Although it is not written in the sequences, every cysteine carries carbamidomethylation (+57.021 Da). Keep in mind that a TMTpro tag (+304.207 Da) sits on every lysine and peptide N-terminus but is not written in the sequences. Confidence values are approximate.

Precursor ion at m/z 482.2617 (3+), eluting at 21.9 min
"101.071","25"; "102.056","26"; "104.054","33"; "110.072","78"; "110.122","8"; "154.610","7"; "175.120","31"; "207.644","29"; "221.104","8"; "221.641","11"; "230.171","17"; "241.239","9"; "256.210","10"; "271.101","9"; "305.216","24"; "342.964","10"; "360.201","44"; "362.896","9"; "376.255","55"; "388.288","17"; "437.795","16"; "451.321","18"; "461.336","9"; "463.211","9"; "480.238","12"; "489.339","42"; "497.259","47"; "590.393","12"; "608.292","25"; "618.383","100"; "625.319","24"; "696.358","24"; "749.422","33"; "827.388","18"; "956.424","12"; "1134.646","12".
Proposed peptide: AIEMAQHGQR
Confidence in the match: 0.99
Also possible: n/a
Modified residues: only the fixed ones
Calculated mass: 1443.7577 Da
Precursor mass error: +3.8 ppm
Matched intensity: 73%
Backbone bonds with an ion: 8 of 9
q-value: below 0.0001
Source protein: Serine/threonine-protein kinase BRSK2 (Brsk2, Q69Z98)
Protein positions: 401-410
Measured neutral mass: 1443.763 Da
Residues the ladder does not order: G8-Q9
What each peak is: 175.12 y(1) | 360.20 y(3) | 497.26 y(4) | 625.32 y(5) | 696.36 y(6) | 376.26 b(1) | 489.34 b(2) | 618.38 b(3) | 749.42 b(4) | 480.24 y(4)-NH3 | 608.29 y(5)-NH3 | 590.39 a(3) | 101.07 Q immonium | 102.06 E immonium | 104.05 M immonium | 110.07 H immonium | 305.22 tag ion

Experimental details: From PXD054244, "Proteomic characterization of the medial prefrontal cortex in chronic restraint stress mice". The sample derives from Mus musculus. Conditions of this sample: material: medial prefrontal cortex. Protein digestion was performed with trypsin. Instrument for these spectra: Orbitrap Fusion Lumos.